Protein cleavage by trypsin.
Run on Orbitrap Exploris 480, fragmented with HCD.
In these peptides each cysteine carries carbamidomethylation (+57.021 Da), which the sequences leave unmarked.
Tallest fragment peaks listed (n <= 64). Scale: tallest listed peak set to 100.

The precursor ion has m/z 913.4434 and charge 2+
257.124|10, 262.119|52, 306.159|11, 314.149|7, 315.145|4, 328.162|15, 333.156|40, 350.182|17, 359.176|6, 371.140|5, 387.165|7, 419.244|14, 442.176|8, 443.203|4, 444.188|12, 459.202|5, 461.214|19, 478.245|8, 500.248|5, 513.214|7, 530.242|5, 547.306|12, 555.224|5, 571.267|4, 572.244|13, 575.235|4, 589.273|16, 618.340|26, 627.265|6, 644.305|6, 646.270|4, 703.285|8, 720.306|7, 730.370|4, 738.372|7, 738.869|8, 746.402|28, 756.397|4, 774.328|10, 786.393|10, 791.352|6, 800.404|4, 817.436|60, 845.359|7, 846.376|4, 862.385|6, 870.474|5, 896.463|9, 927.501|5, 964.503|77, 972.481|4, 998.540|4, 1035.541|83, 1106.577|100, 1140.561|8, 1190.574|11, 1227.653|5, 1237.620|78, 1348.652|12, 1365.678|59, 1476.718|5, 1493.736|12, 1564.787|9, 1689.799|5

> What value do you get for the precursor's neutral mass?
The neutral mass is 1824.872 Da, from (m/z − 1.00728) × 2.

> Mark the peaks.
m/z 306.159: y2
m/z 419.244: y3
m/z 547.306: y4
m/z 618.340: y5
m/z 746.402: y6
m/z 817.436: y7
m/z 964.503: y8
m/z 1035.541: y9
m/z 1106.577: y10
m/z 1237.620: y11
m/z 1365.678: y12
m/z 1493.736: y13
m/z 262.119: b2
m/z 333.156: b3
m/z 461.214: b4
m/z 589.273: b5
m/z 791.352: b7
m/z 862.385: b8
m/z 800.404: y7-NH3
m/z 1348.652: y12-NH3
m/z 1476.718: y13-NH3
m/z 315.145: b3-H2O
m/z 443.203: b4-H2O
m/z 444.188: b4-NH3
m/z 571.267: b5-H2O
m/z 572.244: b5-NH3
m/z 703.285: b6-NH3
m/z 774.328: b7-NH3
m/z 845.359: b8-NH3
m/z 257.124: internal-QQ
m/z 314.149: internal-NAQ
m/z 328.162: internal-AQQ
m/z 459.202: internal-AQQM

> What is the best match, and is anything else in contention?
FNAQQMAAFAQAQLMR
Confidence in the match: near certain, 99%

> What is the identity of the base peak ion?
That peak, m/z 1106.577, is y10: the last 10 residues (AAFAQAQLMR), charge 1+.

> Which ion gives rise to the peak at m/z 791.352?
m/z 791.352 = b7; the first 7 residues (FNAQQMA), charge 1+.

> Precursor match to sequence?
Error in ppm: -2.2 (calculated m/z 913.4454).